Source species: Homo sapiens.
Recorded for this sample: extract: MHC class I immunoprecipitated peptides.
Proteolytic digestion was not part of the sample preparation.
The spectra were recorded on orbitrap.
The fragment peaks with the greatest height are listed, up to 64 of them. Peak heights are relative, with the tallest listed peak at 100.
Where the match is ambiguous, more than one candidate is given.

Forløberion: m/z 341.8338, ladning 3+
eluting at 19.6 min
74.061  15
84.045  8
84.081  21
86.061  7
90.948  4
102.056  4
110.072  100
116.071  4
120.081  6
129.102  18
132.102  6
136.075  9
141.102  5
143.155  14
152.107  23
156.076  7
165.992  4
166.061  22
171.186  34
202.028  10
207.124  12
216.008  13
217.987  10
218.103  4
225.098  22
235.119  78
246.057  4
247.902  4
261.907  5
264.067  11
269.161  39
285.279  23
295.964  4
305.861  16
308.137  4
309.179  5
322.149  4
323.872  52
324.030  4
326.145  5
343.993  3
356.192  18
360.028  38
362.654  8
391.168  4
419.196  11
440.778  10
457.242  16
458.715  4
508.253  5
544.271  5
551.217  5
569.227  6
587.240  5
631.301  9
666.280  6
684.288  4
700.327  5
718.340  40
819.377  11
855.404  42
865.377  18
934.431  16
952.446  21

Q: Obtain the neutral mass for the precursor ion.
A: 1022.480 Da = 3 × (m/z − 1.00728).

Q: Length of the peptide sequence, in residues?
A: The peptide is 10 residues long.

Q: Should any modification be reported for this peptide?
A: None.

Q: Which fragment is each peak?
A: 132.102 -> y_1 +L; 269.161 -> y_2 +H; 356.192 -> y_3 +S; 457.242 -> y_4 +T; 544.271 -> y_5 +S; 631.301 -> y_6 +S; 718.340 -> y_7 +S; 855.404 -> y_8 +H; 952.446 -> y_9 +P; 700.327 -> y_7-H2O; 419.196 -> y_8-H2O++; 934.431 -> y_9-H2O; 141.102 -> a_2; 308.137 -> int. TSH-H2O; 322.149 -> int. PHS; 326.145 -> int. TSH; 74.061 -> T immonium; 110.072 -> H immonium

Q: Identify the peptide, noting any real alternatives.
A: APHSSSTSHL, 99%

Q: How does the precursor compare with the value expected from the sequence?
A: m/z calculated: 341.8333. Resulting error: +1.4 ppm.